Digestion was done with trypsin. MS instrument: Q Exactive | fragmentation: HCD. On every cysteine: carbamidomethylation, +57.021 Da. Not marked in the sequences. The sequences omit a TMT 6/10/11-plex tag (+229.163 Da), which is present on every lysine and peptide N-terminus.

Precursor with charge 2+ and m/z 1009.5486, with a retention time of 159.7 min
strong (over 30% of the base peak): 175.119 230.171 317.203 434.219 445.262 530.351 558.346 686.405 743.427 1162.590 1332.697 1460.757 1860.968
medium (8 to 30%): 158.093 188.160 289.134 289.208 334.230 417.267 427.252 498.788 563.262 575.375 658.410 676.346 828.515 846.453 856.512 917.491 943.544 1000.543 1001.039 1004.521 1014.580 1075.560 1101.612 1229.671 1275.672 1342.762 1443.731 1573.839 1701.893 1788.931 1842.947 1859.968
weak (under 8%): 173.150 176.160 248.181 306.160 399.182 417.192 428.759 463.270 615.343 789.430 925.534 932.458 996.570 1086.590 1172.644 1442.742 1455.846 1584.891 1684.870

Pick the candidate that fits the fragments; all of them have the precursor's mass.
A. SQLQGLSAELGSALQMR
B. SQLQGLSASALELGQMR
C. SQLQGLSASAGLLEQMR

Candidate C: SQLQGLSASAGLLEQMR.

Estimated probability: 99%
Annotation: {"b2": 445.262, "cleaved tag": 230.171, "y13": 1332.697, "b1": 317.203, "b3": 558.346, "b4": 686.405, "b5": 743.427, "y11": 1162.590, "y14": 1460.757, "y1": 175.119, "a3": 530.351, "y3": 434.219, "a2": 417.267, "b6": 856.512, "y15": 1573.839, "b11": 1229.671, "p-NH3²⁺": 1001.039, "y10": 1075.560, "y14-NH3": 1443.731, "b7": 943.544, "y9": 1004.521, "a4": 658.410, "y7": 846.453, "a6": 828.515, "a1": 289.208, "y12": 1275.672, "b9": 1101.612, "b2-H2O": 427.252, "p-H2O²⁺": 1000.543, "b8": 1014.580, "y1-NH3": 158.093, "b12": 1342.762, "y8": 917.491, "y16": 1701.893, "y4": 563.262, "y2-NH3": 289.134, "y5": 676.346, "y2": 306.160, "b7-H2O": 925.534, "y14-H2O": 1442.742, "b8-H2O": 996.570, "b14": 1584.891, "b10": 1172.644, "y16-NH3": 1684.870, "y3-NH3": 417.192, "b13": 1455.846, "y6": 789.430}